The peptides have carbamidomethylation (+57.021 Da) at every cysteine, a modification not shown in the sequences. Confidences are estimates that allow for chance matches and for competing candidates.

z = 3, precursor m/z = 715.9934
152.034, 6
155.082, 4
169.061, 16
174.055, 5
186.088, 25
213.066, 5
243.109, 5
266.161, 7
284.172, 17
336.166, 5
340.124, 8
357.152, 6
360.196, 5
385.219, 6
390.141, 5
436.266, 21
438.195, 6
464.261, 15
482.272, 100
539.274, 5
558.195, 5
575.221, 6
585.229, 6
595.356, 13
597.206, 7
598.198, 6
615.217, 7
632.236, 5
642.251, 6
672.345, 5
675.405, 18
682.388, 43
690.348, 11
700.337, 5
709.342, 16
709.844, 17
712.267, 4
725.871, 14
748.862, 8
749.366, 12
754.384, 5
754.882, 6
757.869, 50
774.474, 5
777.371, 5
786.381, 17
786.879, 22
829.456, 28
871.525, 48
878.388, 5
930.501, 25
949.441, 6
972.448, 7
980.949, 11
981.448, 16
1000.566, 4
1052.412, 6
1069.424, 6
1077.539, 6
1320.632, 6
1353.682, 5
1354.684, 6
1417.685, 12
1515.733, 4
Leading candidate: GQGNW[Dioxidation]GPPGGEM[Oxidation]TFSIPTHK
Confidence in the match: 90%
Mods: dioxidation on W5 and oxidation on M12 | Formula: C93H136N26O31S | Monoisotopic mass: 2144.9586 Da | Share of listed intensity explained: 77% | Bond coverage: 15 of 19 | Organism: Homo sapiens | Neutral mass: 2144.958 Da | Residues the ladder does not order: G1-Q2, G9-E11, H19-K20
Interpreted peaks: 482.272 is y4, 757.869 is y14^2+, 682.388 is y6, 829.456 is y7, 186.088 is b2, 930.501 is y8, 786.879 is y15^2+ M+1, 284.172 is y2, 786.381 is y15^2+, 709.844 is y13^2+ M+1, 169.061 is b2-NH3, 709.342 is y13^2+, 981.448 is y18^2+ M+1, 464.261 is y4-H2O, 725.871 is y14-CH4SO^2+, 595.356 is y5, 1417.685 is y13, 749.366 is y14-H2O^2+ M+1, 980.949 is y18^2+, 340.124 is b4-NH3, 748.862 is y14-H2O^2+, 615.217 is b6-NH3, 266.161 is y2-H2O, 1052.412 is b11-NH3, 575.221 is b5, 385.219 is y3, 1077.539 is y9, 1320.632 is y12, 1069.424 is b11, 754.882 is y15-CH4SO^2+ M+1, 357.152 is b4, 1354.684 is y13-CH4SO M+1, 558.195 is b5-NH3, 754.384 is y15-CH4SO^2+, 390.141 is int GNW[Dioxidation], 539.274 is y9^2+, 632.236 is b6, 336.166 is int PTH, 243.109 is b3, 1353.682 is y13-CH4SO, 700.337 is y13-H2O^2+, 777.371 is y15-H2O^2+, 155.082 is int GP, 712.267 is b7-NH3

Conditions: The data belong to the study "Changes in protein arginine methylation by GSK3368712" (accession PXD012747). The sample was sourced from Homo sapiens. Digested with trypsin. Peptides were fragmented with HCD.